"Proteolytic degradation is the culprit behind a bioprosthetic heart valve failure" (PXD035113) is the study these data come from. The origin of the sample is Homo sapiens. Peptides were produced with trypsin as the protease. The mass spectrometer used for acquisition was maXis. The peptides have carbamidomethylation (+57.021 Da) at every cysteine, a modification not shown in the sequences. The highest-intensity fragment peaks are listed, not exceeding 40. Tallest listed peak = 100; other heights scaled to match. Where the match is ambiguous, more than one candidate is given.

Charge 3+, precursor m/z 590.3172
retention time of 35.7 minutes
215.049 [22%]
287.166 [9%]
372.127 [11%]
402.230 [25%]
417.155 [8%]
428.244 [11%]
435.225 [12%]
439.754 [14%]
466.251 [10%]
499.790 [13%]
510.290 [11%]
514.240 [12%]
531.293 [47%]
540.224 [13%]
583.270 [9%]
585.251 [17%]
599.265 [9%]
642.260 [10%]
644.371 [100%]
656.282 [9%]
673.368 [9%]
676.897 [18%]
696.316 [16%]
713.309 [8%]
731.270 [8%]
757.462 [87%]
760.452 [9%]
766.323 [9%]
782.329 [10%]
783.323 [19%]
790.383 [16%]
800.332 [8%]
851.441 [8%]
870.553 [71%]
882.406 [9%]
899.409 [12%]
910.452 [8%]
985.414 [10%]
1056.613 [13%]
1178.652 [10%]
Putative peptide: ACANPAAGSVILLENLR (confidence 0.99)
PTMs: only the fixed ones | Chemical formula: C75H129N23O24S | Bonds covered: 9 of 16 | Protein match: Phosphoglycerate kinase 1 (PGK1, P00558) | Protein's organism: Homo sapiens | Order taken from the database: A1-N4, P5-A6, E14-R17
Labelled peaks:
| m/z | ion |
|---|---|
| 644.371 | y5 |
| 757.462 | y6 |
| 870.553 | y7 |
| 531.293 | y4 |
| 783.323 | b9-NH3 |
| 676.897 | y13 2+ |
| 585.251 | b6 |
| 899.409 | b10 |
| 782.329 | b9-H2O |
| 656.282 | b7 |
| 760.452 | y15-H2O 2+ |
| 800.332 | b9 |
| 417.155 | b4 |
| 713.309 | b8 |